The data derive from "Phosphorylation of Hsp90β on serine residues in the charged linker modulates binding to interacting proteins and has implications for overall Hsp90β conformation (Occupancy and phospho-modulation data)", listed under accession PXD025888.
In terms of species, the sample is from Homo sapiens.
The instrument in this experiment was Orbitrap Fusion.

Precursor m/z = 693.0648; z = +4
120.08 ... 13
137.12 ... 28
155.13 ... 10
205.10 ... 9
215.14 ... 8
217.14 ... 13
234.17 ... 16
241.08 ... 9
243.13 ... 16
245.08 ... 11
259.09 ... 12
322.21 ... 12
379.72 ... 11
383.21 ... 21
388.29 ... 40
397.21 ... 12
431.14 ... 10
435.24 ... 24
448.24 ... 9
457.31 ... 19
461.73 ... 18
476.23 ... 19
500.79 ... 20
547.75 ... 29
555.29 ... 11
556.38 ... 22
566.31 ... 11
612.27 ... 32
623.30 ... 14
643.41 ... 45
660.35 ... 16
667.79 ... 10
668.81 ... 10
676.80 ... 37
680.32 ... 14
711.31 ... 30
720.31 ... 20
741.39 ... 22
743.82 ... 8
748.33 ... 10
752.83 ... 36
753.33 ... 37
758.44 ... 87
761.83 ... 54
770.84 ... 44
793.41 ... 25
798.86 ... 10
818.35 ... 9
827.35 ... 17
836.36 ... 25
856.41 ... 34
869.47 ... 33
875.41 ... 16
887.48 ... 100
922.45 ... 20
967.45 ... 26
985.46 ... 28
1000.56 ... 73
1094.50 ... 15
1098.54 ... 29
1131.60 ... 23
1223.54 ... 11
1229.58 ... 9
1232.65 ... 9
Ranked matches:
- SK[+8.0142]DHFGLEGDEESTMLEDSVS[+79.9663]PK[+8.0142]K[+8.0142]	0.99
Molecular formula: C94[13C]18H178N23[15N]6O47PS
Theoretical neutral mass: 2768.2314 Da
Matched intensity: 86%
Backbone bonds with an ion: 17 of 23
Species: Homo sapiens
Observed mass: 2768.230 Da
Residues the ladder does not order: S1-H4, G9-D10, S19-V20, P22-K23
Peaks accounted for: [(120.08, "imm(F)"), (137.12, "y1-H2O+"), (155.13, "y1+"), (205.10, "internal FG"), (215.14, "internal LE-CO"), (234.17, "internal PK[+8.0142]"), (241.08, "internal EE-H2O"), (243.13, "internal LE"), (245.08, "internal DE"), (259.09, "internal EE"), (322.21, "y6-H3PO4++"), (379.72, "y7-H3PO4++"), (388.29, "y3+"), (397.21, "b7++"), (431.14, "internal EGDE"), (448.24, "a4+"), (457.31, "y4-H3PO4+"), (461.73, "b8++"), (476.23, "b4+"), (500.79, "y9-H3PO4++"), (547.75, "b10++"), (555.29, "y4+"), (556.38, "y5-H3PO4+"), (566.31, "y10-H3PO4++"), (612.27, "b11++"), (623.30, "b5+"), (643.41, "y6-H3PO4+"), (660.35, "y12-H3PO4++"), (667.79, "b12-H2O++"), (676.80, "b12++"), (680.32, "b6+"), (711.31, "b13-H2O++"), (720.31, "b13++"), (741.39, "y6+"), (758.44, "y7-H3PO4+"), (761.83, "b14-H2O++"), (770.84, "b14++"), (793.41, "b7+"), (827.35, "b15-H2O++"), (836.36, "b15++"), (856.41, "y7+"), (875.41, "y16-H3PO4++"), (887.48, "y8-H3PO4+"), (922.45, "b8+"), (967.45, "y8-H2O+"), (985.46, "y8+"), (1000.56, "y9-H3PO4+"), (1094.50, "b10+"), (1098.54, "y9+"), (1131.60, "y10-H3PO4+"), (1223.54, "b11+"), (1229.58, "y10+"), (1232.65, "y11-H3PO4+")]